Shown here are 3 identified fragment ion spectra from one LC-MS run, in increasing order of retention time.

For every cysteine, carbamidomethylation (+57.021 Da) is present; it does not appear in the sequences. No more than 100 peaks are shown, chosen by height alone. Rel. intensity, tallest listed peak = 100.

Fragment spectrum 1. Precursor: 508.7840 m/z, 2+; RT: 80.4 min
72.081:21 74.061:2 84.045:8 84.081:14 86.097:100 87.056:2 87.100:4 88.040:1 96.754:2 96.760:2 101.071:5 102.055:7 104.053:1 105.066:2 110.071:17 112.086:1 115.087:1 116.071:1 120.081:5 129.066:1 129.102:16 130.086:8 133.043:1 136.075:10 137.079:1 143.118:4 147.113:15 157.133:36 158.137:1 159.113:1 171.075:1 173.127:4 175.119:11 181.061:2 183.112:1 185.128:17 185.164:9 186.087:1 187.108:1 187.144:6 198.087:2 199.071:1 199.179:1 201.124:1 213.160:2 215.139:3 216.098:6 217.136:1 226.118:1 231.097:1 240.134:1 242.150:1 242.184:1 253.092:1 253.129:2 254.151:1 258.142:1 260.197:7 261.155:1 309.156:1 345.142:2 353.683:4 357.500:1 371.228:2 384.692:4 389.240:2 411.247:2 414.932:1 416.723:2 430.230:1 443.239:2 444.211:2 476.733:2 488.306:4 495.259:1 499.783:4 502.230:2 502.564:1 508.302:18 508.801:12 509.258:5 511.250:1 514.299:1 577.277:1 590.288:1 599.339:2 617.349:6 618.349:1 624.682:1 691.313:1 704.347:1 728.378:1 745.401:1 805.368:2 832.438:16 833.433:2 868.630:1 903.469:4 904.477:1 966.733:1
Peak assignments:
72.08 imm. V
84.05 imm. E-H2O
84.08 imm. K-NH3
86.10 imm. L/I
87.10 imm. L/I iso1
101.07 imm. Q
102.06 imm. E
129.10 y1-H2O
130.09 y1-NH3
147.11 y1
157.13 a2
158.14 a2 iso1
185.13 b2
198.09 SQ-H2O internal
216.10 SQ internal
242.18 y2-H2O
254.15 b3-H2O
260.20 y2
345.14 SQE internal
371.23 y3-H2O
389.24 y3
416.72 y7++
443.24 y8-H2O++
444.21 SQEV internal
488.31 y4
499.78 p-H2O++
511.25 b5-H2O
599.34 y5-H2O
617.35 y5
618.35 y5 iso1
728.38 y6-NH3
745.40 y6
832.44 y7
903.47 y8
904.48 y8 iso1
Possible identities: {"LASQEVELK": "99%"}
Modified residues: none
Measured neutral mass: 1015.553 Da
Order not fixed by the main ion series: none

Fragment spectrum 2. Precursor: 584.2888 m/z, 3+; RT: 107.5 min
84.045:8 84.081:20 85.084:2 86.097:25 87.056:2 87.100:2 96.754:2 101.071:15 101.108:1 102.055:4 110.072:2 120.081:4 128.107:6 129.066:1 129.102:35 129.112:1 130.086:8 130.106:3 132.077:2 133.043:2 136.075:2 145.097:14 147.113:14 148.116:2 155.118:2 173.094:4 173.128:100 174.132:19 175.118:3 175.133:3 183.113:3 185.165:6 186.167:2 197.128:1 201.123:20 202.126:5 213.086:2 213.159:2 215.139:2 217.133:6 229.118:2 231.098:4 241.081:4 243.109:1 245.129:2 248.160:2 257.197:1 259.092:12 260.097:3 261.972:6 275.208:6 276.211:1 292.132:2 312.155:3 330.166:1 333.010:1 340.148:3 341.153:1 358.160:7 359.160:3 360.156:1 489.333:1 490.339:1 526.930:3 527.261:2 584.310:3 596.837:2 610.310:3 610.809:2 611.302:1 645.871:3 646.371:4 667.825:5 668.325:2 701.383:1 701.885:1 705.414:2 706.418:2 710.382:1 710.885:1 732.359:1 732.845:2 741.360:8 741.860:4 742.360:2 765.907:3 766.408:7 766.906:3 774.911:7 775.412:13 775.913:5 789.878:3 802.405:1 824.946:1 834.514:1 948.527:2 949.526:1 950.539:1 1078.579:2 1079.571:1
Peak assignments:
84.05 imm. Q-NH3
84.08 imm. K-NH3
85.08 imm. K-NH3 iso1
87.06 imm. N
101.07 imm. Q
101.11 imm. K
120.08 imm. F
129.10 y1-H2O
129.11 imm. R
130.09 y1-NH3
130.11 y1-H2O iso1
145.10 a2
147.11 y1
148.12 y1 iso1
173.09 b2
248.16 y2
526.93 y13+++
527.26 y13+++ iso1
610.31 y10++
610.81 y10++ iso1
667.83 y11++
668.33 y11++ iso1
732.36 y12-H2O++
732.85 y12-NH3++
741.36 y12++
741.86 y12++ iso1
742.36 y12++ iso2
789.88 y13++
802.41 y7
Possible identities: {"TAPFDNRFPNTNQTK": "90%"}
Modified residues: none
Measured neutral mass: 1749.845 Da
Order not fixed by the main ion series: T1-A2, N6-F8, P9-Q13

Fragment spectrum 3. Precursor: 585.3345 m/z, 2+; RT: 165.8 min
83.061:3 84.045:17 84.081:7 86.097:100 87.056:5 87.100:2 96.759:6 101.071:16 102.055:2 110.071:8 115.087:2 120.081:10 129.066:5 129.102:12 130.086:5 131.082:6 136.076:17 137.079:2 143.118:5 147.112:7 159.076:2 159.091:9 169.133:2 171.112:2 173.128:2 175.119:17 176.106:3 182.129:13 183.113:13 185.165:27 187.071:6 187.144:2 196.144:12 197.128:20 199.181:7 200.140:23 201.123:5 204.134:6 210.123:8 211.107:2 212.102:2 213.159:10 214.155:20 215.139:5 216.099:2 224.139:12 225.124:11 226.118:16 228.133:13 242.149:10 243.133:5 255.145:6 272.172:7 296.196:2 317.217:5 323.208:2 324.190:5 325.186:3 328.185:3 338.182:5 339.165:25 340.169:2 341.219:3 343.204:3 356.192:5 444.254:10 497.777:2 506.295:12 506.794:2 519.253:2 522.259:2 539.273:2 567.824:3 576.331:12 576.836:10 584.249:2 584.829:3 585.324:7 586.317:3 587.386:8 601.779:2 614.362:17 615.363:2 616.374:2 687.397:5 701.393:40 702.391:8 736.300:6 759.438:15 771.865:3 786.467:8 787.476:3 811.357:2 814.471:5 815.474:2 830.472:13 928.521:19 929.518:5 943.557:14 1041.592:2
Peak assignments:
84.05 imm. Q-NH3
86.10 imm. L/I
87.06 imm. N
87.10 imm. L/I iso1
101.07 a1
143.12 GI-CO internal
171.11 GI internal
173.13 LS-CO internal
175.12 y1
183.11 LS-H2O internal
187.14 IT-CO internal
197.13 IT-H2O internal
200.14 LN-CO internal
201.12 LS internal
214.16 a2
215.14 IT internal
224.14 b2-H2O
225.12 b2-NH3
228.13 LN internal
242.15 b2
255.15 y2-NH3
272.17 y2
338.18 b3-H2O
339.17 b3-NH3
340.17 b3-NH3 iso1
341.22 LNL internal
343.20 y3
356.19 b3
444.25 y4
539.27 b5-NH3
576.33 p-H2O++
576.84 p-H2O++ iso1
614.36 y6
615.36 y6 iso1
701.39 y7
702.39 y7 iso1
814.47 y8
815.47 y8 iso1
928.52 y9
929.52 y9 iso1
1041.59 y10
Possible identities: {"QLNLSGITAPR": "99%"}
Modified residues: none
Measured neutral mass: 1168.654 Da
Order not fixed by the main ion series: G6-I7

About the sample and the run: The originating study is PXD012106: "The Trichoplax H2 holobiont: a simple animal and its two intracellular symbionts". Material from Trichoplax sp. H2 was analysed. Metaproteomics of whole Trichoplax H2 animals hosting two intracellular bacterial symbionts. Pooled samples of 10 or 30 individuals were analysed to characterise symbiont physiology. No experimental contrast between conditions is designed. Sample conditions: material: whole animals. Peptides were produced with trypsin as the protease. Instrument used: Q Exactive. Fragmentation used: HCD.